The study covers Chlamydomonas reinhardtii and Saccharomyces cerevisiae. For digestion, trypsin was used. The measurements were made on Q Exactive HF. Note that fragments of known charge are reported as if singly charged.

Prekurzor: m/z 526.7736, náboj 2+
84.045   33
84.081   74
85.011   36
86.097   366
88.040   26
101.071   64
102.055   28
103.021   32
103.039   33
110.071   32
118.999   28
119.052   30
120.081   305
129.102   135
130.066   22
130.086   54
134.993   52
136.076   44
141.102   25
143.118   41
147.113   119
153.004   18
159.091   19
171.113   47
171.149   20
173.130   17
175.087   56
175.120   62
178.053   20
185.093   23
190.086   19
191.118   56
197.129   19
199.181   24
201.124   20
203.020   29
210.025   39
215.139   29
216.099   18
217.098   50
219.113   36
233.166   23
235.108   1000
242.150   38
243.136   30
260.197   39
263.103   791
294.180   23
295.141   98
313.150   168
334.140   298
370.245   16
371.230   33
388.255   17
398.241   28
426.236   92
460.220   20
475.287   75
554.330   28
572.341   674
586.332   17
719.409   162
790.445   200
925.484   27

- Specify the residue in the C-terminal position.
  K = lysine.

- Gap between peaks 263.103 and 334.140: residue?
  Observed difference: 71.037. Matching residue: alanine (A). Residue mass: 71.037.

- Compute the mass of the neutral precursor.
  1051.533 Da, found by subtracting 1.00728 from the m/z and multiplying the difference by 2.

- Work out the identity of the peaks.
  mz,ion
147.113,y1
260.197,y2
388.255,y3
475.287,y4
572.341,y5
719.409,y6
790.445,y7
263.103,b2
334.140,b3
129.102,y1-H2O
130.086,y1-NH3
370.245,y3-H2O
371.230,y3-NH3
554.330,y5-H2O
88.040,a1
235.108,a2
185.093,int PS
191.118,int FA-CO
216.099,int SQ
219.113,int FA
242.150,int QL
295.141,int PSQ-H2O
313.150,int PSQ
426.236,int PSQL
460.220,int FPSQ
84.045,imm. Q-NH3
84.081,imm. K-NH3
86.097,imm. L/I
101.071,imm. Q
120.081,imm. F

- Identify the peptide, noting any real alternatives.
  DFAFPSQLK
Chance of being right: 99%

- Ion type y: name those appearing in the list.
  y1, y2, y3, y4, y5, y6 and y7.